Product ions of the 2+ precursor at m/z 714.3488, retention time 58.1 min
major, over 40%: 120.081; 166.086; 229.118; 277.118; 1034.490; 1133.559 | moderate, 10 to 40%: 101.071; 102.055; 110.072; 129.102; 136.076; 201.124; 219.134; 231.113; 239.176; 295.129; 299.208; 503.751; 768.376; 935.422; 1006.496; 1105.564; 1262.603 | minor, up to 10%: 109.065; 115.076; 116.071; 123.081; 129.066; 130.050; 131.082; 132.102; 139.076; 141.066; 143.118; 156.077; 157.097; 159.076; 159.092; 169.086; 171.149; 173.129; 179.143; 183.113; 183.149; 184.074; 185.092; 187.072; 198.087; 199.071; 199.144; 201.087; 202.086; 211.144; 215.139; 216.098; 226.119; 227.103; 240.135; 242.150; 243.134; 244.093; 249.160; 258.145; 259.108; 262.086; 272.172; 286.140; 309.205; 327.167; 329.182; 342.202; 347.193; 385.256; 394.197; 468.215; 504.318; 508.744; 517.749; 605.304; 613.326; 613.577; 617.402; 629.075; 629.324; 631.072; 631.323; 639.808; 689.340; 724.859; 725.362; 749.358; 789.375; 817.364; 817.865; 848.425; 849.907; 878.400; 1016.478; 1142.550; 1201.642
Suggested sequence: ADVYRDGTGVVEF
Conf.: 0.99
Mods: none; Elemental formula: C63H94N16O22; Calculated mass: 1426.6729 Da; Mass error: +7.1 ppm; Explained intensity: 62%; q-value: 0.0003; From protein: Serine/arginine-rich splicing factor 1 (Srsf1, Q6PDM2); Organism: Mus musculus; Residues the ladder does not order: A1-D2, Y4-R5, D6-T8
Fragment annotation: y1 at 166.086, y2 at 295.129, y3 at 394.197, y10 at 1142.550, b2 at 187.072, b3 at 286.140, b5 at 605.304, b8 at 878.400, b9 at 935.422, b9++ at 468.215, b10 at 1034.490, b10++ at 517.749, b11 at 1133.559, b12 at 1262.603, y2-H2O at 277.118, b10-H2O at 1016.478, b10-H2O++ at 508.744, a2 at 159.076, a3 at 258.145, a10 at 1006.496, a11 at 1105.564, int(GV-CO) at 129.102, int(GV) at 157.097, int(VV-CO) at 171.149, int(GTG-H2O) at 198.087, int(VV) at 199.144, int(VE-CO) at 201.124, int(GTG) at 216.098, int(VE) at 229.118, immonium E at 102.055, immonium F at 120.081, immonium Y at 136.076

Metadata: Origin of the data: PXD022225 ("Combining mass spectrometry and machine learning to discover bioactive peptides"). The sample was taken from Mus musculus. Sample details: material: brain; strain: C57BL/KS; genotype: Lepr db/+; health: lean control; time: age 15 weeks. Digestion enzyme: none used. Fragmentation type: HCD.